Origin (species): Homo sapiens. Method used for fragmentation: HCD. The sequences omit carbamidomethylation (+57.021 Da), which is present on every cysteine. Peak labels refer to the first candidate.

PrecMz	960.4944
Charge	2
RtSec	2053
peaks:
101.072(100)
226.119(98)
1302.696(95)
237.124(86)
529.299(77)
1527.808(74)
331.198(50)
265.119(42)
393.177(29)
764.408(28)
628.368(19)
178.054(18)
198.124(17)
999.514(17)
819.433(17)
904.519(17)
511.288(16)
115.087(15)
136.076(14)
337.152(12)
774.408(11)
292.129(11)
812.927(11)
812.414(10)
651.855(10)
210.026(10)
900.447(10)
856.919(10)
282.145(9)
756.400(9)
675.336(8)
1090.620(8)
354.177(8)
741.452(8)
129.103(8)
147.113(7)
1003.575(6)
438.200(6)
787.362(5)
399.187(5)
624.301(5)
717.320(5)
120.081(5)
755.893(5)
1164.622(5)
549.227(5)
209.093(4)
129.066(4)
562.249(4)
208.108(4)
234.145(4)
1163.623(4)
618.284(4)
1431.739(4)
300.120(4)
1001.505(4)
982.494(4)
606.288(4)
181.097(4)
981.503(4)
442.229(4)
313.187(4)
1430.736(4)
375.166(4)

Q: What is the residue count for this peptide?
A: The peptide is 17 residues long.

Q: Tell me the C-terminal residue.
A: Lysine, written K.

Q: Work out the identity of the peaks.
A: 147.113 (y1), 234.145 (y2), 331.198 (y3), 529.299 (y5), 628.368 (y6), 741.452 (y7), 904.519 (y8), 1003.575 (y9), 1090.620 (y10), 1302.696 (y12), 651.855 (y12^2), 1527.808 (y14), 764.408 (y14^2), 265.119 (b2), 393.177 (b3), 618.284 (b5), 129.103 (y1-H2O), 313.187 (y3-H2O), 511.288 (y5-H2O), 755.893 (y14-NH3^2), 819.433 (y15-H2O^2), 375.166 (b3-H2O), 237.124 (a2), 198.124 (internal QP-CO), 226.119 (internal QP), 292.129 (internal YQ), 300.120 (internal PDS), 354.177 (internal QPQ), 399.187 (internal PDSV), 438.200 (internal PQPD), 562.249 (internal PDSVY), 624.301 (internal PQPDSV), 675.336 (internal PDSVYL), 101.072 (imm Q), 136.076 (imm Y)

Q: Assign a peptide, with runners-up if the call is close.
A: TYQPQPDSVYLVPTPSK
How sure: 99%